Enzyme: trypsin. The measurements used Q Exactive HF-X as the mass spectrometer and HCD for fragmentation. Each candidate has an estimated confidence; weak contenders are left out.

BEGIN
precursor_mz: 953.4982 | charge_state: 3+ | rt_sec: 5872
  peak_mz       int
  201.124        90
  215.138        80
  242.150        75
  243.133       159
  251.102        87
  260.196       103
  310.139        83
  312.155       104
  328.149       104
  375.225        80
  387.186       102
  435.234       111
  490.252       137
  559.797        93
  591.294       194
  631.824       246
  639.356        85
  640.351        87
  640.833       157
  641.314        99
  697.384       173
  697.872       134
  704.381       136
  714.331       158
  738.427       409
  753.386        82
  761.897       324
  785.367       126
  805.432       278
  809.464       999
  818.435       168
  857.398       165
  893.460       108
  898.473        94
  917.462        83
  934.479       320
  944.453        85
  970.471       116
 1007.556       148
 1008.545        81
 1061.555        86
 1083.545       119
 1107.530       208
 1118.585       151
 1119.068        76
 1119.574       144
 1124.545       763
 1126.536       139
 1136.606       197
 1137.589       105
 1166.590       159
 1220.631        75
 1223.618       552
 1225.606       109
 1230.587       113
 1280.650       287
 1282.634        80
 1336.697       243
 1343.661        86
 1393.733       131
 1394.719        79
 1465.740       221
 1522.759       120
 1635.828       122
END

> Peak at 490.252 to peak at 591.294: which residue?
The separation is 101.042, consistent with threonine (T) at residue mass 101.048.

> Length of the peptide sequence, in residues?
A total of 27 residues.

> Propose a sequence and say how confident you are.
SGARPVAVAPTESGLELVW(kyn)ETLTDDLK - 0.90

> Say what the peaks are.
215.138 int(TL), 242.150 int(AVA), 243.133 int(LE), 260.196 y2, 310.139 int(PTE-H2O), 328.149 int(PTE), 375.225 y3, 387.186 int(ESGL), 490.252 y4, 559.797 b12-H2O++, 591.294 y5, 631.824 b14-H2O++, 639.356 b7, 640.833 b14++, 697.384 b15++, 704.381 y6, 738.427 b8, 753.386 b16-NH3++, 761.897 b16++, 805.432 y7, 809.464 b9, 818.435 b17++, 917.462 y8-NH3, 934.479 y8, 1007.556 b11, 1107.530 y9-NH3, 1118.585 b12-H2O, 1119.574 b12-NH3, 1124.545 y9, 1136.606 b12, 1137.589 y21-NH3++, 1223.618 b13, 1280.650 b14, 1336.697 y11, 1393.733 b15, 1465.740 y12, 1522.759 b16, 1635.828 y14

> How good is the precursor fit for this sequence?
The theoretical value, m/z 953.4976, yields a relative error of +0.6 ppm.